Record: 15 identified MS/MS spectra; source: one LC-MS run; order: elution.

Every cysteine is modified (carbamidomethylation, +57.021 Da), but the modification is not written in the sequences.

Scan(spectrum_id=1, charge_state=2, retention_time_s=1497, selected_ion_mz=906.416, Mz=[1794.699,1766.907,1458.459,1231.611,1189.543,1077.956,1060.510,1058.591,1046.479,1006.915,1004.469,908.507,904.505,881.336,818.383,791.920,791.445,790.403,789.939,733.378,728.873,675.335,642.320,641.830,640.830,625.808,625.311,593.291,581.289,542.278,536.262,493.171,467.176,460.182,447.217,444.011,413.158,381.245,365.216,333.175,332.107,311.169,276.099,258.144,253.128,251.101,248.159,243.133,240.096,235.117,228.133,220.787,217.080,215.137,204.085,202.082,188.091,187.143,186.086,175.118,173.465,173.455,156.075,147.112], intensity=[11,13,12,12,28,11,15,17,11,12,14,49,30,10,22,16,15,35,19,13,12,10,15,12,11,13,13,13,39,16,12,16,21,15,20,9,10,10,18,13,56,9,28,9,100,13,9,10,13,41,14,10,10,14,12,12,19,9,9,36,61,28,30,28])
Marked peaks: 147.11 (y1) | 217.08 (b2) | 258.14 (y2-H2O) | 332.11 (b3) | 333.18 (y3) | 447.22 (y4) | 818.38 (y7) | 881.34 (b7) | 1060.51 (y9) | 1189.54 (y10)
Sequences that fit:
1. SEDYKEEIIEENGEK (0.99)
Modifications: none; Explained intensity: 17%; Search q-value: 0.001; Observed mass: 1810.817 Da

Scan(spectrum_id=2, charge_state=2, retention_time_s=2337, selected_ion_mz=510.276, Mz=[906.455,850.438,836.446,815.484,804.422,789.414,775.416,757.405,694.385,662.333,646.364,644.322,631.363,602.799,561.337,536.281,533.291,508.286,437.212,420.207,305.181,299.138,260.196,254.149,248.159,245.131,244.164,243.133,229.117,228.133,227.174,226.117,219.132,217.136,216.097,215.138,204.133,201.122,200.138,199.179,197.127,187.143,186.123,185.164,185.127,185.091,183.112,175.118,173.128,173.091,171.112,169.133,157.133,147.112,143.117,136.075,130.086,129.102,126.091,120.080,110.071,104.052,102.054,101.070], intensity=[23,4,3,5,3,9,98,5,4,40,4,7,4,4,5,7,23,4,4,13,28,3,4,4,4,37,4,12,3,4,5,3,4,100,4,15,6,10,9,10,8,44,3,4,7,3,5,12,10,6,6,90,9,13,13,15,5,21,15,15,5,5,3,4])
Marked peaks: 102.05 (immonium E) | 104.05 (immonium M) | 129.10 (y1-H2O) | 130.09 (y1-NH3) | 147.11 (y1) | 201.12 (int. LD-CO) | 215.14 (int. IE-CO) | 217.14 (a2) | 229.12 (int. LD) | 243.13 (int. IE) | 245.13 (b2) | 248.16 (y2) | 305.18 (y3) | 420.21 (y4) | 533.29 (y5) | 644.32 (y6-H2O) | 662.33 (y6) | 757.41 (y7-H2O) | 775.42 (y7) | 906.46 (y8)
Sequences that fit:
1. LMIELDGTK (0.99)
Modifications: none; Explained intensity: 54%; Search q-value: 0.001; Observed mass: 1018.537 Da

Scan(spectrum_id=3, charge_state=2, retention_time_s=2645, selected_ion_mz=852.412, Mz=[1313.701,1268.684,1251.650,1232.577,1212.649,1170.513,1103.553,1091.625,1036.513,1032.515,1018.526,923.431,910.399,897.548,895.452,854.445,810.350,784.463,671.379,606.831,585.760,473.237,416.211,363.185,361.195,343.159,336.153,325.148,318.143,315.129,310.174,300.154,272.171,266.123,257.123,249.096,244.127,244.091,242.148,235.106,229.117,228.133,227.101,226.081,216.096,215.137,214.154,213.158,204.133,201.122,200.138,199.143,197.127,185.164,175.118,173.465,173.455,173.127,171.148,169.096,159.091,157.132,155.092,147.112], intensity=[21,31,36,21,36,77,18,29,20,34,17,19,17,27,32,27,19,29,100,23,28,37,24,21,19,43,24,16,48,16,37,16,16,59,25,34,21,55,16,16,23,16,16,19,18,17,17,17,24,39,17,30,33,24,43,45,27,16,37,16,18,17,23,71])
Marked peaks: 147.11 (y1) | 249.10 (b2-NH3) | 266.12 (b2) | 310.17 (y2) | 361.20 (b3-H2O) | 473.24 (y3)
Sequences that fit:
1. HQISTCYDLLYYK (0.90)
Modifications: only the fixed ones; Explained intensity: 14%; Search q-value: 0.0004; Observed mass: 1702.809 Da

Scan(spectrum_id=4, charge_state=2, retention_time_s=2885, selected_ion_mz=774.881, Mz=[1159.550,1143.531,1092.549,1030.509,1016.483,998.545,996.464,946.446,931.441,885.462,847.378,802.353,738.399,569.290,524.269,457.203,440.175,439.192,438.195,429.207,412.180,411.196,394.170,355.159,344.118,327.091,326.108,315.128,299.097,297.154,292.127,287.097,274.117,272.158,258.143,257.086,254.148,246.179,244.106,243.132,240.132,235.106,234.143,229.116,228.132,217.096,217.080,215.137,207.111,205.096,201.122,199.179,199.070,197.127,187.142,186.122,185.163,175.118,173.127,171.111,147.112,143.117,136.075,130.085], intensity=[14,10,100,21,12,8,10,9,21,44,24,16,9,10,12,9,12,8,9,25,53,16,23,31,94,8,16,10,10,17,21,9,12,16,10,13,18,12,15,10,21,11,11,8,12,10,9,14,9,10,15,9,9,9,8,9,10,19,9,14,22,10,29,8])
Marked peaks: 130.09 (y1-NH3) | 136.08 (immonium Y) | 147.11 (y1) | 240.13 (int. PAA) | 246.18 (y2) | 287.10 (b3) | 326.11 (b4-H2O) | 327.09 (b4-NH3) | 344.12 (b4) | 355.16 (int. PAAD) | 429.21 (a5) | 439.19 (b5-H2O) | 440.18 (b5-NH3) | 457.20 (b5) | 524.27 (y4) | 569.29 (int. PAADTL) | 738.40 (y6) | 1092.55 (y10)
Sequences that fit:
1. DGNGIPAADTLYDVK (0.99)
Modifications: none; Explained intensity: 40%; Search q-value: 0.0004; Observed mass: 1547.747 Da

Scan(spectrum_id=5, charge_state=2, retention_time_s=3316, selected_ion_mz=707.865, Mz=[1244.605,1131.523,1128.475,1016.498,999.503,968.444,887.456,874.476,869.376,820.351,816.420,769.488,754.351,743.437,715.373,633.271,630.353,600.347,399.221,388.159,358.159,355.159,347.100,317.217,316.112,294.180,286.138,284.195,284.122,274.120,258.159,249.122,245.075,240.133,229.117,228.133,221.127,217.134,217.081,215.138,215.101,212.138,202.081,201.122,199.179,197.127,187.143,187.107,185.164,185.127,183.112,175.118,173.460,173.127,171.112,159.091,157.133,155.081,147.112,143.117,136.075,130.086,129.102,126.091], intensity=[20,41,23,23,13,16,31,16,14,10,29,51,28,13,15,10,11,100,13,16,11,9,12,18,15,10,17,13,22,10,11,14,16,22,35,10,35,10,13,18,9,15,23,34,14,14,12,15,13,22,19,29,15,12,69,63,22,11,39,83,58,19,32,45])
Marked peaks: 129.10 (y1-H2O) | 130.09 (y1-NH3) | 143.12 (a2) | 147.11 (y1) | 159.09 (immonium W) | 171.11 (b2) | 284.20 (b3) | 316.11 (int. DEA) | 317.22 (y3) | 358.16 (int. LDE) | 399.22 (b4) | 600.35 (y5) | 715.37 (y6) | 816.42 (y7) | 887.46 (y8) | 1016.50 (y9) | 1131.52 (y10) | 1244.61 (y11)
Sequences that fit:
1. AVLDEATDPWGIK (0.99)
Modifications: none; Explained intensity: 42%; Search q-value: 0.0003; Observed mass: 1413.715 Da

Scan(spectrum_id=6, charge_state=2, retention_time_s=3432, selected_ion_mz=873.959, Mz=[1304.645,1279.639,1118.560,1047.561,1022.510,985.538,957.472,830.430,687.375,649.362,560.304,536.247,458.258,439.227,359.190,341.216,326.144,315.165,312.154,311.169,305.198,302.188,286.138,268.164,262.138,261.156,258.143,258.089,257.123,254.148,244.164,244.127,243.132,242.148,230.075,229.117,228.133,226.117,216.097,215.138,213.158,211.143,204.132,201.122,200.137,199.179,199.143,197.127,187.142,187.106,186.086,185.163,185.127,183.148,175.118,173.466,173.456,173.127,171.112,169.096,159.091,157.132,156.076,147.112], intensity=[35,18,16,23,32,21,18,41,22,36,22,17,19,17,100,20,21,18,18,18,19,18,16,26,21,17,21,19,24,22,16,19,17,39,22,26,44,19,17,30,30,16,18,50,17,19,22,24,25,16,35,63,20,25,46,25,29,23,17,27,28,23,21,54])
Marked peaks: 147.11 (y1) | 185.16 (a2) | 213.16 (b2) | 244.13 (y2-H2O) | 262.14 (y2) | 341.22 (b3) | 359.19 (y3) | 458.26 (y4)
Sequences that fit:
1. VIQGACYVDLVAVPDK (0.90)
Modifications: only the fixed ones; Explained intensity: 20%; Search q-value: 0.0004; Observed mass: 1745.903 Da

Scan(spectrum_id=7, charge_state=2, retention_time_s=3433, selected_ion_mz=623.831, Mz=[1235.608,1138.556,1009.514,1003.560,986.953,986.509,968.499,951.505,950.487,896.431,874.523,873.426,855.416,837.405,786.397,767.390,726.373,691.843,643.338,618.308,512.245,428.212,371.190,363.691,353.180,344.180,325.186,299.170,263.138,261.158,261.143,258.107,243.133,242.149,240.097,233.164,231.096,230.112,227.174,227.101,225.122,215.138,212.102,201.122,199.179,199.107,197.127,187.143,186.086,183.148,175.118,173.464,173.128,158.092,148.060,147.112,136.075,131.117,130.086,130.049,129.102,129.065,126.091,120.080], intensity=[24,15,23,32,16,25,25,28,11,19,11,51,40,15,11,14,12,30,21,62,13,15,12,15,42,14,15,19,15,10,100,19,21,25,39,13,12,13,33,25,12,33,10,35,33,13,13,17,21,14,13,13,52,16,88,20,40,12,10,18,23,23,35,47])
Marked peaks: 130.05 (y1-H2O) | 148.06 (y1) | 173.13 (a2) | 201.12 (b2) | 243.13 (y2-H2O) | 261.14 (y2) | 299.17 (int. GQI) | 344.18 (int. ITE) | 512.25 (b6-H2O) | 643.34 (b7) | 726.37 (b8-H2O) | 855.42 (b9-H2O) | 873.43 (b9) | 968.50 (b10-H2O) | 986.51 (b10)
Sequences that fit:
1. TVGSGQITEILE (0.90)
Modifications: none; Explained intensity: 34%; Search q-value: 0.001; Observed mass: 1245.647 Da

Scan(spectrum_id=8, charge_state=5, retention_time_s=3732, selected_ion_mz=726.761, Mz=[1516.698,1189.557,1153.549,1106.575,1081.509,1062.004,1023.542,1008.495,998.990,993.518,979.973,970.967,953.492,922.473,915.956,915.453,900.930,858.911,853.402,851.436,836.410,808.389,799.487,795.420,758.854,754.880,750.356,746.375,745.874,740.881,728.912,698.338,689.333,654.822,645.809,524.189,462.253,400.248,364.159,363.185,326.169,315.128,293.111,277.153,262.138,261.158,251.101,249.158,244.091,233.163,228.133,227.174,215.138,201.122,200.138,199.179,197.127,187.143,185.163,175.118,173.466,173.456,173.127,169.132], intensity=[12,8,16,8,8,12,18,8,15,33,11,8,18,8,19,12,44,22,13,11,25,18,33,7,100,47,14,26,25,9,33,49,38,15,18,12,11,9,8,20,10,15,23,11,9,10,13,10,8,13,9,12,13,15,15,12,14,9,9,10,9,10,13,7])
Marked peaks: 169.13 (int. PV-CO) | 173.13 (int. SL-CO) | 187.14 (int. LT-CO) | 197.13 (int. PV) | 200.14 (a2) | 201.12 (int. SL) | 215.14 (int. LT) | 228.13 (b2) | 249.16 (int. LY-CO) | 262.14 (y2) | 277.15 (int. LY) | 293.11 (int. YE) | 326.17 (int. VPE) | 363.19 (y3) | 364.16 (int. PEH) | 462.25 (y4) | 524.19 (int. PEHC) | 645.81 (y11++) | 654.82 (b11++) | 689.33 (b12-H2O++) | 698.34 (b12++) | 745.87 (b13-H2O++) | 746.38 (b13-H2O++ M+1) | 750.36 (b6) | 754.88 (b13++) | 758.85 (y13++) | 795.42 (y7) | 808.39 (y14++) | 836.41 (b14++) | 858.91 (y15++) | 900.93 (b15++) | 915.45 (y16++) | 915.96 (y16++ M+1) | 970.97 (y17-H2O++) | 979.97 (y17++) | 993.52 (y9) | 998.99 (b17-H2O++) | 1153.55 (y10) | 1516.70 (y13)
Sequences that fit:
1. NINDHRPVFSQSLYELTVPEHCPTGYLVTDK (0.99)
Modifications: only the fixed ones; Explained intensity: 71%; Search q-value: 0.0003; Observed mass: 3628.769 Da

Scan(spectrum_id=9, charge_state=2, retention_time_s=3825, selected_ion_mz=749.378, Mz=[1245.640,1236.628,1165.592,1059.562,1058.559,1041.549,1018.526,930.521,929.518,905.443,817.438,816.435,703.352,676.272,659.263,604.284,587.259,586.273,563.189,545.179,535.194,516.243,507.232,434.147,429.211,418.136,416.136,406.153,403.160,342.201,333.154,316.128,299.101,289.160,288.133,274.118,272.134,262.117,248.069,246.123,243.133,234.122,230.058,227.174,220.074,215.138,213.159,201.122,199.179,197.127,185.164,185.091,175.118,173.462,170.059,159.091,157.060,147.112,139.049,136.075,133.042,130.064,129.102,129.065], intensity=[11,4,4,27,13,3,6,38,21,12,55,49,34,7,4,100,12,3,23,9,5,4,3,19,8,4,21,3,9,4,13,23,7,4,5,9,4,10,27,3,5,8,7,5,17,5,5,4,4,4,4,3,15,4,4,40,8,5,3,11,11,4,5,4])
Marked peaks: 175.12 (y1) | 234.12 (a2) | 262.12 (b2) | 316.13 (b3-NH3) | 333.15 (b3) | 905.44 (y8) | 1018.53 (y9) | 1165.59 (y10) | 1236.63 (y11)
Sequences that fit:
1. NFAFIGQFAETPR (0.90)
Modifications: none; Explained intensity: 12%; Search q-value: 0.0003; Observed mass: 1496.741 Da

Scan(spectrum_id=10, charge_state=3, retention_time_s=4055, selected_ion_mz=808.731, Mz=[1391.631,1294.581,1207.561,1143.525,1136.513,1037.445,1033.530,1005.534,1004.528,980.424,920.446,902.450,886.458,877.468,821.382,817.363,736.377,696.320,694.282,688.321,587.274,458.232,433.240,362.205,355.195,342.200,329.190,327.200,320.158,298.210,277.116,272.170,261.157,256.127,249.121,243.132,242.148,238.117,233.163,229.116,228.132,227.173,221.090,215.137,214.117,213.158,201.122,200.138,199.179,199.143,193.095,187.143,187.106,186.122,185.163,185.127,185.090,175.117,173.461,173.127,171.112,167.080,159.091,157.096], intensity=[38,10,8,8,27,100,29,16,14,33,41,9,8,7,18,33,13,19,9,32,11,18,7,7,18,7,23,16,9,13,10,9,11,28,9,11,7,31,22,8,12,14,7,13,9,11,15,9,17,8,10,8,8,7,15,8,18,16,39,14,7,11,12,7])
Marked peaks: 157.10 (int. VG) | 167.08 (int. PS-H2O) | 171.11 (int. AV) | 175.12 (y1) | 185.09 (int. PS) | 185.16 (int. VI-CO) | 193.10 (int. GY-CO) | 199.18 (a2) | 201.12 (int. ID-CO) | 213.16 (int. VI) | 221.09 (int. GY) | 227.17 (b2) | 228.13 (int. AVG) | 229.12 (int. ID) | 238.12 (int. PSA-H2O) | 256.13 (int. PSA) | 272.17 (y2) | 320.16 (int. VGY) | 329.19 (y3) | 342.20 (b3) | 355.20 (int. PSAV) | 433.24 (int. GYVI) | 458.23 (y4) | 587.27 (y5) | 688.32 (y6) | 696.32 (y13++) | 817.36 (y7) | 821.38 (b7) | 920.45 (b8) | 980.42 (y8) | 1005.53 (a9) | 1033.53 (b9) | 1037.45 (y9) | 1136.51 (y10) | 1294.58 (y12) | 1391.63 (y13)
Sequences that fit:
1. LIDCVGYVIPSAVGYETEEGPR (0.99)
Modifications: only the fixed ones; Explained intensity: 70%; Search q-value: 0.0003; Observed mass: 2423.171 Da

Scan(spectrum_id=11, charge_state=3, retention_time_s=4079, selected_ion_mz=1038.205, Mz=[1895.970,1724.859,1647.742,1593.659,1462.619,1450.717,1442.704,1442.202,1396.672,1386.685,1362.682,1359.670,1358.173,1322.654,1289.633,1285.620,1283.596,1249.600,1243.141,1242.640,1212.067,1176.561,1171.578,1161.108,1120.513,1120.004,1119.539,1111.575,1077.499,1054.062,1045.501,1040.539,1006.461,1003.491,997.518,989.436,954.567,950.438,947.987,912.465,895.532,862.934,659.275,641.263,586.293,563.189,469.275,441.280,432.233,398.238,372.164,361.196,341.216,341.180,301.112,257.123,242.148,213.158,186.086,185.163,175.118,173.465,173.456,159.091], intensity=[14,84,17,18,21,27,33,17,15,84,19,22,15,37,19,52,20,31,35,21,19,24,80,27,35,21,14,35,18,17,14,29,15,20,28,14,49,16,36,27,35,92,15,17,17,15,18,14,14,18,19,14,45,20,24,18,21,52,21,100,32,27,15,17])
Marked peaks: 159.09 (immonium W) | 175.12 (y1) | 185.16 (a2) | 186.09 (int. QG) | 213.16 (b2) | 242.15 (int. IQ) | 257.12 (int. QGA) | 341.18 (int. PDK) | 341.22 (b3) | 361.20 (y2) | 398.24 (b4) | 432.23 (y3) | 441.28 (a5) | 469.28 (b5) | 586.29 (y10++) | 862.93 (y15++) | 912.47 (y16++) | 947.99 (y17++) | 989.44 (b9-NH3) | 997.52 (y18++) | 1003.49 (y8) | 1006.46 (b9) | 1054.06 (y19++) | 1111.58 (y20++) | 1119.54 (b10) | 1161.11 (y21++) | 1171.58 (y10) | 1242.64 (y22++) | 1243.14 (y22++ M+1) | 1285.62 (y11) | 1322.65 (y23++) | 1358.17 (y24++) | 1386.69 (y25++) | 1442.20 (y26-NH3++) | 1442.70 (y26-NH3++ M+1) | 1450.72 (y26++) | 1724.86 (y15)
Sequences that fit:
1. VIQGACYVDLVAVPDKVNPATNQVEAWR (0.99)
Modifications: only the fixed ones; Explained intensity: 68%; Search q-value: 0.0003; Observed mass: 3111.593 Da

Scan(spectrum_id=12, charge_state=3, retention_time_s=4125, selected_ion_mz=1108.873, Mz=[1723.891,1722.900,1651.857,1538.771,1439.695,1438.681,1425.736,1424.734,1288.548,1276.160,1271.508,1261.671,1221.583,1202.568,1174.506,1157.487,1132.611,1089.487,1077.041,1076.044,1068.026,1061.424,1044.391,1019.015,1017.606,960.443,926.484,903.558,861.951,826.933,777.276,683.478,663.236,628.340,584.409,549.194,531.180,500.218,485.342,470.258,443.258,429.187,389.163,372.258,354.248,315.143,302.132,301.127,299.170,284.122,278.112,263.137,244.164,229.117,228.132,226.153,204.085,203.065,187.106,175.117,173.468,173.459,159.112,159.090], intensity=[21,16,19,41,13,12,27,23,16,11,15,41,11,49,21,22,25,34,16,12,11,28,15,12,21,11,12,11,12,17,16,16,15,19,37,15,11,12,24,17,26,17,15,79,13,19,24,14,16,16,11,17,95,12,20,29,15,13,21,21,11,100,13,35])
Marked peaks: 159.09 (immonium W) | 159.11 (a2) | 187.11 (b2) | 203.07 (int. SD) | 226.15 (y2-H2O) | 228.13 (int. NL) | 244.16 (y2) | 263.14 (int. YV) | 278.11 (int. NY) | 284.12 (b3-H2O) | 299.17 (int. ALN) | 301.13 (int. NW) | 302.13 (b3) | 315.14 (int. WQ) | 354.25 (y3-H2O) | 372.26 (y3) | 389.16 (b4) | 429.19 (int. NWQ) | 485.34 (y4) | 500.22 (int. NWQA) | 531.18 (b5-H2O) | 549.19 (b5) | 584.41 (y5) | 663.24 (b6) | 683.48 (y6) | 777.28 (b7) | 861.95 (y15++) | 903.56 (y8) | 1017.61 (y9) | 1019.02 (y17++) | 1044.39 (b10-NH3) | 1061.42 (b10) | 1076.04 (y18++) | 1157.49 (b11-NH3) | 1174.51 (b11) | 1261.67 (y11) | 1288.55 (b12) | 1424.73 (y12) | 1425.74 (y12 M+1) | 1538.77 (y13) | 1651.86 (y14) | 1722.90 (y15) | 1723.89 (y15 M+1)
Sequences that fit:
1. VSDSCNNGNLINWQALNYEDNGYVVIKPK (0.99)
Modifications: only the fixed ones; Explained intensity: 68%; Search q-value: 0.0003; Observed mass: 3323.597 Da

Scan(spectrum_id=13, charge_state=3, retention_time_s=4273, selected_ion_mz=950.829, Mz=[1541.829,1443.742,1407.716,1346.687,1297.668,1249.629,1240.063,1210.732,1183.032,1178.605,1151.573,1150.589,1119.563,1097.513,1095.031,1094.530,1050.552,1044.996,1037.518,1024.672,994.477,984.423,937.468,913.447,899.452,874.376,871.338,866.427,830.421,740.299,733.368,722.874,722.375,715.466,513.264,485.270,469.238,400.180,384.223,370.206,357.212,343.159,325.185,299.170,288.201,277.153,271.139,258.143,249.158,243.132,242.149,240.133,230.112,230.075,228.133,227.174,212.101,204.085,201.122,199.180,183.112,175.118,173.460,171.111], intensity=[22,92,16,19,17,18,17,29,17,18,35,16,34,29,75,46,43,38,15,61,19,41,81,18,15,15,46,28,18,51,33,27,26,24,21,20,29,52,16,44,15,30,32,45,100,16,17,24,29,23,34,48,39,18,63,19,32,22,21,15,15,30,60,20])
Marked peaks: 201.12 (y2-NH3) | 242.15 (int. VAA) | 325.19 (int. PNI) | 384.22 (int. AALQ) | 469.24 (b10++) | 722.38 (y13++) | 722.87 (y13++ M+1) | 733.37 (y7) | 866.43 (b9) | 937.47 (b10) | 1050.55 (b11) | 1119.56 (y10) | 1178.61 (b12) | 1346.69 (y12) | 1407.72 (b14) | 1443.74 (y13)
Sequences that fit:
1. SASHVALEAALQTQPNICLISEEVAAK (0.90)
Modifications: only the fixed ones; Explained intensity: 27%; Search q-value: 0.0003; Observed mass: 2849.465 Da

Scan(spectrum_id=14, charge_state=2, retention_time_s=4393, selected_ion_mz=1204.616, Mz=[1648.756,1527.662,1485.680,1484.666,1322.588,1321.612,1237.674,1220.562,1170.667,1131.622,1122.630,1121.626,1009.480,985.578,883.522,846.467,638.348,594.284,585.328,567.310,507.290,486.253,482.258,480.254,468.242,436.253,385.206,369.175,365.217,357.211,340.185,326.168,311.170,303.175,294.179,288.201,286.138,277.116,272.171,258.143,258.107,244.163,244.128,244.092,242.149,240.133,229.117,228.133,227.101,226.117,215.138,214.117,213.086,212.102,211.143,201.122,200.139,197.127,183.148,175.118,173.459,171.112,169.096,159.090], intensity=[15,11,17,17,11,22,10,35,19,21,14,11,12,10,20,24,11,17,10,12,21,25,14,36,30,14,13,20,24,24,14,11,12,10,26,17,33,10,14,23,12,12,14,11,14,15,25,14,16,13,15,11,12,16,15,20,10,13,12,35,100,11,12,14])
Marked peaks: 201.12 (a2) | 214.12 (int. AAA) | 229.12 (b2) | 258.14 (a3) | 286.14 (b3) | 294.18 (y2) | 340.19 (int. PEI) | 357.21 (a4) | 365.22 (y3) | 385.21 (b4) | 436.25 (y4) | 468.24 (b5-H2O) | 482.26 (int. PEIAA) | 486.25 (b5) | 507.29 (y5) | 567.31 (b6-H2O) | 638.35 (b7-H2O) | 846.47 (y8) | 1121.63 (y10) | 1122.63 (y10 M+1)
Sequences that fit:
1. VEGVTVAQCDIDKFPEIAAAFK (0.99)
Modifications: only the fixed ones; Explained intensity: 34%; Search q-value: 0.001; Observed mass: 2407.217 Da

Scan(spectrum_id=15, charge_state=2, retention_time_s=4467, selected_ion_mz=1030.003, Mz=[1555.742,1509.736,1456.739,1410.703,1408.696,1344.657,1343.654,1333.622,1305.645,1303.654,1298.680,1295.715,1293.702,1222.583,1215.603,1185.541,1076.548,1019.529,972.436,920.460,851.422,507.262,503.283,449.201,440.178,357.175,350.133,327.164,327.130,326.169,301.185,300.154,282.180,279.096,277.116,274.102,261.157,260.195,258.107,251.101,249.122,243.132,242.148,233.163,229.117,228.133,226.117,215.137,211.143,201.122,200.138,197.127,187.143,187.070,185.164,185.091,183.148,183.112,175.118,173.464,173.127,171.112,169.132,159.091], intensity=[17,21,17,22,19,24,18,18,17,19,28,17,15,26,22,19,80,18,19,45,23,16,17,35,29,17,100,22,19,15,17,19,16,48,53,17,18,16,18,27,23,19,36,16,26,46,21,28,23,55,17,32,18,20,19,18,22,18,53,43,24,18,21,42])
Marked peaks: 175.12 (y1) | 249.12 (a2) | 277.12 (b2) | 440.18 (b3) | 507.26 (y4) | 1215.60 (y10) | 1343.65 (y11) | 1344.66 (y11 M+1) | 1456.74 (y12)
Sequences that fit:
1. FEYYLQEELSHLNAFR (0.90)
Modifications: none; Explained intensity: 15%; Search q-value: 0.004; Observed mass: 2057.991 Da

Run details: Experimental condition: organism: mouse gut microbiome with Escherichia coli spike-in; material: feces peptides spiked with E. coli peptides; treatment: 13C-labeled E. coli peptide spike-in; dose: 50 atom% 13C. The proteins underwent trypsin digestion. Mass spectrometer Orbitrap Fusion, fragmentation HCD.